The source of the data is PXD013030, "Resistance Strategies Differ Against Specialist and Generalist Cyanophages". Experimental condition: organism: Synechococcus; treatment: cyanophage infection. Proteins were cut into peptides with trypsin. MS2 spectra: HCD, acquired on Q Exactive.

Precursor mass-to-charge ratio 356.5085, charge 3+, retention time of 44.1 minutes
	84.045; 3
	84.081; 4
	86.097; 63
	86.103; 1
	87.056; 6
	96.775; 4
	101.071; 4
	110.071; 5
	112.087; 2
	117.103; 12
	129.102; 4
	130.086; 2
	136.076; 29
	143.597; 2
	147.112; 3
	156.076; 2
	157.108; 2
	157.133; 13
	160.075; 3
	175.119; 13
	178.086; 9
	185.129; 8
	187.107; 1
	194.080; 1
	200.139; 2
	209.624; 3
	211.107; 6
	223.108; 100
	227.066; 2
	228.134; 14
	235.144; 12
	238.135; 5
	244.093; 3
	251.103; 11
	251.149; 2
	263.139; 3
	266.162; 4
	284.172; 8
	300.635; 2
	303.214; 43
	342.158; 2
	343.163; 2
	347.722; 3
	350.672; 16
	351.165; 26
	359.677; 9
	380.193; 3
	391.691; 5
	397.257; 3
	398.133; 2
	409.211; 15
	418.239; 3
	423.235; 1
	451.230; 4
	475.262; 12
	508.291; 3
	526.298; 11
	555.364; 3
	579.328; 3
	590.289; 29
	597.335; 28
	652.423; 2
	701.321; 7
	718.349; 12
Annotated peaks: 175.119: y1, 303.214: y2, 418.239: y3, 209.624: y3^2, 475.262: y4, 238.135: y4^2, 590.289: y5, 718.349: y6, 359.677: y6^2, 409.211: y7^2, 251.103: b2, 157.108: y1-18, 143.597: y2-17^2, 701.321: y6-17, 350.672: y6-18^2, 351.165: y6-17^2, 223.108: a2, 200.139: internal VQ-28, 228.134: internal VQ, 235.144: internal YV-28, 244.093: internal QD, 263.139: internal YV, 343.163: internal VQD, 84.045: imm(Q-17), 84.081: imm(K-17), 101.071: imm(Q), 112.087: imm(R-17), 136.076: imm(Y)
Assignment: SYVQDGN(deam)KR (99%)
Monoisotopic mass: 1066.5043 Da | Error: -0.6 ppm | Bond coverage: 7 of 8 | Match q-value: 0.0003 | Measured neutral mass: 1066.504 Da | Residues whose order the peaks leave open: S1-Y2